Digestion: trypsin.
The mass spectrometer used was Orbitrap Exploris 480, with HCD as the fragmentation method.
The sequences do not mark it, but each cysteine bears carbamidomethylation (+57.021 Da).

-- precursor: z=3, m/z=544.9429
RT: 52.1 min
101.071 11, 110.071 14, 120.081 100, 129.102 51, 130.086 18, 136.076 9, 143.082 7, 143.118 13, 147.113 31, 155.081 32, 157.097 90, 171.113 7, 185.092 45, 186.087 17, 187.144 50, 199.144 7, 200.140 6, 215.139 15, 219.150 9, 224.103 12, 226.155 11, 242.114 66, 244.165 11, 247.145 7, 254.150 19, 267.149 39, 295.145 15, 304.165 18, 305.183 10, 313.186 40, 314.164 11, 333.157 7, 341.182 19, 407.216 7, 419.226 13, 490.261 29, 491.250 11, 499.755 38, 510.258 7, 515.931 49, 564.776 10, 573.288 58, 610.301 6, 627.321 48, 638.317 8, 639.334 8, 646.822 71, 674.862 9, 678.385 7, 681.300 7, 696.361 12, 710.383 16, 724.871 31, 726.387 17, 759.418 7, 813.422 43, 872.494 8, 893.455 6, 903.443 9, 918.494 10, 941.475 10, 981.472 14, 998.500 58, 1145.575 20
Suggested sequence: SPGVFFGQSVHANGTK - confident
Mods: none | Formula: C73H109N21O22 | Monoisotopic mass: 1631.8056 Da | Mass error: +0.8 ppm | Matched intensity: 83% | Bonds covered: 14 of 15 | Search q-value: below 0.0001 | Residues whose order the peaks leave open: G14-T15
Labelled peaks: 101.071 [immonium Q], 110.071 [immonium H], 120.081 [immonium F], 129.102 [y1-H2O], 130.086 [y1-NH3], 147.113 [y1], 155.081 [int. PG], 157.097 [a2], 185.092 [b2], 186.087 [int. GQ], 219.150 [int. VF-CO], 224.103 [b3-H2O], 242.114 [b3], 247.145 [int. VF], 254.150 [int. PGV], 267.149 [int. FF-CO], 295.145 [int. FF], 304.165 [int. GVF], 305.183 [y3], 313.186 [a4], 314.164 [y6++], 333.157 [int. FGQ], 341.182 [b4], 407.216 [y8++], 419.226 [y4], 490.261 [y5], 499.755 [y10++], 515.931 [y15+++], 564.776 [y11-NH3++], 573.288 [y11++], 610.301 [y6-NH3], 627.321 [y6], 646.822 [y12++], 696.361 [y13++], 724.871 [y14++], 726.387 [y7], 813.422 [y8], 941.475 [y9], 981.472 [y10-NH3], 998.500 [y10], 1145.575 [y11]